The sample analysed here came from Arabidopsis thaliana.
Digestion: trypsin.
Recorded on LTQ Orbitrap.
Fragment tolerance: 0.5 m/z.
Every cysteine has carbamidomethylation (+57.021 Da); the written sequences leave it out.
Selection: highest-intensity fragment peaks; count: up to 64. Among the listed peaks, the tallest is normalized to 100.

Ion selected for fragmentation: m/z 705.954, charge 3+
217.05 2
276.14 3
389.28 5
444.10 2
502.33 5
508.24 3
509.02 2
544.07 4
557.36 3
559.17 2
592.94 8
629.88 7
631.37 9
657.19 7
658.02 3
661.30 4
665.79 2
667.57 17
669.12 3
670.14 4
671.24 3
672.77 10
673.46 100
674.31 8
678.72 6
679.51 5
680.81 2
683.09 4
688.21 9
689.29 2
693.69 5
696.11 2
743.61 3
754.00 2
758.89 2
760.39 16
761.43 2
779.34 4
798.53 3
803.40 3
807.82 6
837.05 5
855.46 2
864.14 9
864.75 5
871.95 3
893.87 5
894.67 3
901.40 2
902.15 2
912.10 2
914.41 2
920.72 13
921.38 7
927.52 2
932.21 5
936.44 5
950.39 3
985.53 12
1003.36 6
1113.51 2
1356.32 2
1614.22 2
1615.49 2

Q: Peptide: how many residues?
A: Peptide length = 18 residues.

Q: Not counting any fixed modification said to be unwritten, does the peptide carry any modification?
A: Yep: phosphorylation on S10.

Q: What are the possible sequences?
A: {"SEINDEDEAS[Phospho]GEEELLEK": "99%"}

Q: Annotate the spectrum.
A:
m/z 276.14: y2
m/z 389.28: y3
m/z 502.33: y4
m/z 631.37: y5
m/z 760.39: y6
m/z 1113.51: y9
m/z 557.36: y9++
m/z 592.94: y10++
m/z 657.19: y11++
m/z 779.34: y13++
m/z 837.05: y14++
m/z 893.87: y15++
m/z 950.39: y16++
m/z 217.05: b2
m/z 444.10: b4
m/z 559.17: b5
m/z 688.21: b6
m/z 803.40: b7
m/z 932.21: b8
m/z 1003.36: b9
m/z 678.72: b12++
m/z 807.82: b14++
m/z 864.14: b15++
m/z 920.72: b16++
m/z 985.53: b17++
m/z 508.24: y9-H3PO4++
m/z 665.79: y12-H3PO4++
m/z 901.40: y16-H3PO4++
m/z 914.41: b8-H2O
m/z 629.88: b12-H3PO4++
m/z 758.89: b14-H3PO4++
m/z 871.95: b16-H3PO4++
m/z 936.44: b17-H3PO4++
m/z 673.46: precursor-H3PO4+++
m/z 689.29: b6 M+1
m/z 761.43: y6 M+1

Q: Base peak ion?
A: The signal at m/z 673.46 is annotated precursor-H3PO4+++: the whole peptide after loss of phosphoric acid.